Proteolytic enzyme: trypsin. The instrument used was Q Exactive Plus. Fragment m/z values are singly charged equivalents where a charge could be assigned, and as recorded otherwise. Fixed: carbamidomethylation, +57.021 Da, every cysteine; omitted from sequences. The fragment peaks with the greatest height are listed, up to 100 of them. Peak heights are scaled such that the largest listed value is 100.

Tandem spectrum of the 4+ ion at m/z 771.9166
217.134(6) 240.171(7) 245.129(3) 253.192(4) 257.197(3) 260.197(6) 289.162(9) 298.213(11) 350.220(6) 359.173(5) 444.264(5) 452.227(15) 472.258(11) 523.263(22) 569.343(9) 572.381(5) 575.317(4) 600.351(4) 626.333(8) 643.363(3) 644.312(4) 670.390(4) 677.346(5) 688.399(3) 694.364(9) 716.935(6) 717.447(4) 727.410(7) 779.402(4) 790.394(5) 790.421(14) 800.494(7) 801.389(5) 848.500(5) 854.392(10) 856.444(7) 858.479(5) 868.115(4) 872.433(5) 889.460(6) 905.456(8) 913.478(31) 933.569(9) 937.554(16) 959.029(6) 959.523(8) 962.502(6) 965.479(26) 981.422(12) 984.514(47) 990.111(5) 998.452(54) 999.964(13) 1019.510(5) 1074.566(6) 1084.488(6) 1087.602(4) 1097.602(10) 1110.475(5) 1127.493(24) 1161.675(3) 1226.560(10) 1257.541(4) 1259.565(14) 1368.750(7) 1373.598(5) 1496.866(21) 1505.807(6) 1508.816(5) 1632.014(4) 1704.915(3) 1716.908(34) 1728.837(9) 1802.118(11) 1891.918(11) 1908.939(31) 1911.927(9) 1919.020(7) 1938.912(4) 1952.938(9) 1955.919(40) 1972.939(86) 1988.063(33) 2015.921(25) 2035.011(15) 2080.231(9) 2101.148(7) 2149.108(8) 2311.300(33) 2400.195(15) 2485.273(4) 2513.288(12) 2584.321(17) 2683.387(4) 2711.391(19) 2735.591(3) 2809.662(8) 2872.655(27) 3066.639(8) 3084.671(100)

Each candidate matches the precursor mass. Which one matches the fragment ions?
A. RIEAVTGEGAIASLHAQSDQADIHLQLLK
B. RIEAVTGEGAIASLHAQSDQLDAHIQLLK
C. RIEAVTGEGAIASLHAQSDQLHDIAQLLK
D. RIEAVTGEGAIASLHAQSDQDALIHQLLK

The answer is C. Count of matched b and y ions: 19 for A, 21 for B, 25 for C and 19 for D.

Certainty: 99%
Fragment matches: 260.197 (y2) | 572.381 (y5) | 800.494 (y7) | 937.554 (y8) | 1508.816 (y13) | 790.421 (y14^2) | 1716.908 (y15) | 959.029 (y17^2) | 1988.063 (y18) | 2101.148 (y19) | 569.343 (b5) | 670.390 (b6) | 727.410 (b7) | 856.444 (b8) | 913.478 (b9) | 984.514 (b10) | 1097.602 (b11) | 1368.750 (b14) | 1505.807 (b15) | 1704.915 (b17) | 2035.011 (b20) | 1074.566 (b21^2) | 2400.195 (b23) | 2513.288 (b24) | 2584.321 (b25) | 1161.675 (y10-17) | 2485.273 (a24) | 3084.671 (precursor) | 959.523 (y17^2 13C)